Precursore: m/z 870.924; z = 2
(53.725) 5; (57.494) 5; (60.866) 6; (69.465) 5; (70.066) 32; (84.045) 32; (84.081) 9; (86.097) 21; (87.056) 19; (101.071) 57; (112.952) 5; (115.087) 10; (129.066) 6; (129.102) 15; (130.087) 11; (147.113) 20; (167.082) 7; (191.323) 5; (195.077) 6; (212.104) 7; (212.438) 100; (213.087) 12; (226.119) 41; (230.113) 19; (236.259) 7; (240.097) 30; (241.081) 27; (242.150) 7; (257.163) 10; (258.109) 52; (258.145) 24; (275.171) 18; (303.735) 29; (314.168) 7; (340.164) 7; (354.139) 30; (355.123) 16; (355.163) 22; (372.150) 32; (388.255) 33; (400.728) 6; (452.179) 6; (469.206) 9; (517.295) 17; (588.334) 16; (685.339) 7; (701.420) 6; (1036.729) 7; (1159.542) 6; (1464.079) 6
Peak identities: y1 +K 147.11; y2 +Q 275.17; y3 +L 388.26; y4 +E 517.30; y5 +A 588.33; y6 +L 701.42; b2 +QE 258.11; b3 +N 372.15; b4 +P 469.21; y1-H2O 129.10; y1-NH3 130.09; y2-H2O 257.16; y2-NH3 258.15; b2-H2O 240.10; b2-NH3 241.08; b3-H2O 354.14; b3-NH3 355.12; b4-NH3 452.18; a1 101.07; a2 230.11; int. NP 212.10; int. PQ 226.12; int. LQ 242.15; int. ELA 314.17; int. PQE 355.16; P immonium 70.07; E-H2O immonium 84.05; K-NH3 immonium 84.08; L/I immonium 86.10; N immonium 87.06
Best hit: QENPQEGQELAELQK
Est. probability: 0.99
Modifications: none
Elemental formula: C72H117N21O29
Monoisotopic mass: 1739.8326 Da
Cleavages seen: 9 of 14
Protein's organism: Fructobacillus tropaeoli
Stretches of unproven order: Q1-E2, Q5-E9

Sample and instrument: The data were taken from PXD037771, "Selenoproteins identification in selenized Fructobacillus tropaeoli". The biological material was derived from Fructobacillus tropaeoli. Conditions of this sample: strain: CRL 2034; material: cell-free extract; medium: MRSf; time: 24 h growth; extract: size-exclusion chromatography selenium peak fraction, trypsin digest. Digestion was done with trypsin. How were the spectra acquired? On Q Exactive HF, using HCD.